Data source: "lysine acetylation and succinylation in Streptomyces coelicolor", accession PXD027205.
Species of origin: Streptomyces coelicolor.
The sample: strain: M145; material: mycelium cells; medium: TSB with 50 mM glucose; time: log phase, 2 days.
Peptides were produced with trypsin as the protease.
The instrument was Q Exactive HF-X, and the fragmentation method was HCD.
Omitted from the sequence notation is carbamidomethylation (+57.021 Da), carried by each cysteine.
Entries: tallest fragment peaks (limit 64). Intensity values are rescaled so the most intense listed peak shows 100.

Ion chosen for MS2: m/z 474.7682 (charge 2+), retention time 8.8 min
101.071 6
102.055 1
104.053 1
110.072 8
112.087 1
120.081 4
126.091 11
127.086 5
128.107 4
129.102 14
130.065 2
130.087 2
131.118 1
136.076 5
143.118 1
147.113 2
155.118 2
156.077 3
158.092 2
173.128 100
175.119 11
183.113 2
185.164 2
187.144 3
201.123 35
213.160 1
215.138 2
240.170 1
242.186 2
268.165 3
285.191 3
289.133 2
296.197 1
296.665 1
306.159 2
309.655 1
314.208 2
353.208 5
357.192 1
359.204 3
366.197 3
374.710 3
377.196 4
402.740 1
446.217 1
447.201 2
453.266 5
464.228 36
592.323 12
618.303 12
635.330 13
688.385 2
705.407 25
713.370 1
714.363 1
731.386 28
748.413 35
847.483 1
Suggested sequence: TVLK(carb)SAMR
P(correct): 0.90
Precursor error: -0.4 ppm; Explained intensity: 69%; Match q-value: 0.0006; Protein: histidine kinase (cvnA13, Q9ADJ6); Protein positions: 69-76; Organism: Streptomyces coelicolor; Stretches of unproven order: none
Marked peaks:
- 104.053: M immonium
- 112.087: R-NH3 immonium
- 158.092: y1-NH3
- 173.128: a2
- 175.119: y1
- 183.113: b2-H2O
- 185.164: internal VL-CO
- 201.123: b2
- 213.160: internal VL
- 285.191: internal LK(carb)
- 289.133: y2-NH3
- 296.197: b3-H2O
- 306.159: y2
- 309.655: y5-NH3^2
- 314.208: b3
- 366.197: y6-NH3^2
- 374.710: y6^2
- 377.196: y3
- 446.217: y4-H2O
- 447.201: y4-NH3
- 464.228: y4
- 618.303: y5-NH3
- 635.330: y5
- 731.386: y6-NH3
- 748.413: y6
- 847.483: y7